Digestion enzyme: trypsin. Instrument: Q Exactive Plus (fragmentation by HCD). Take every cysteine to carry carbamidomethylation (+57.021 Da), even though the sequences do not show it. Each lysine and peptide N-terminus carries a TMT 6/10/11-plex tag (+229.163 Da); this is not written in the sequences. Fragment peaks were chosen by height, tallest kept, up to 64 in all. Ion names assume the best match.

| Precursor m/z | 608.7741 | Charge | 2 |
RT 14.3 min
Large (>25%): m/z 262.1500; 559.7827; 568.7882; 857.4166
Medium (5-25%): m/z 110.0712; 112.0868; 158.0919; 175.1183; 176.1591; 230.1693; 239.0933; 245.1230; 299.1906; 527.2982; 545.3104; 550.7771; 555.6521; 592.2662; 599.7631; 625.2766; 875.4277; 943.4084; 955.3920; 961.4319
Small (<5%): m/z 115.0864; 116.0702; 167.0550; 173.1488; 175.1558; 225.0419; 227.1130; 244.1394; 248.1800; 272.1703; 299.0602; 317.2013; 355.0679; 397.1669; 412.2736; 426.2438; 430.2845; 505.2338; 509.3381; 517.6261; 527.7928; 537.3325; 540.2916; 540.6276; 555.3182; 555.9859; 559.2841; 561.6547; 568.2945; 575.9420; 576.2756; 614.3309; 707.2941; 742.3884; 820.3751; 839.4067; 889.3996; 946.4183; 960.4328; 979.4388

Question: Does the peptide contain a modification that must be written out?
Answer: Yes. The peptide carries the following: phosphorylation on S1.

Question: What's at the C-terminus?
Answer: Arginine, symbol R.

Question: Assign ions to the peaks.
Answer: {"559.7827": "precursor-H3PO4^2", "262.1500": "y2", "857.4166": "b6-H3PO4", "175.1183": "y1", "592.2662": "y5", "230.1693": "tag ion", "527.2982": "b3-H3PO4", "158.0919": "y1-NH3", "955.3920": "b6", "625.2766": "b3", "112.0868": "immonium R-NH3", "599.7631": "precursor-H2O^2", "245.1230": "y2-NH3", "707.2941": "y6", "412.2736": "b2-H3PO4", "614.3309": "b4-H3PO4", "397.1669": "b1", "244.1394": "y2-H2O", "820.3751": "y7", "505.2338": "y4", "742.3884": "b5-H3PO4"}

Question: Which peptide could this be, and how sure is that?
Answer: S(+79.97)IDSQDSR (confidence 0.99)

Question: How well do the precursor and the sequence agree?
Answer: By calculation the m/z is 608.7741, which means an error of +0.1 ppm.

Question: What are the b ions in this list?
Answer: b1, b3 and b6.

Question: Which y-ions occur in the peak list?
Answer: y1, y2, y4, y5, y6 and y7.

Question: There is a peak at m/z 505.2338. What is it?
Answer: At m/z 505.2338: y4, corresponding to the last 4 residues (QDSR), charge 1+.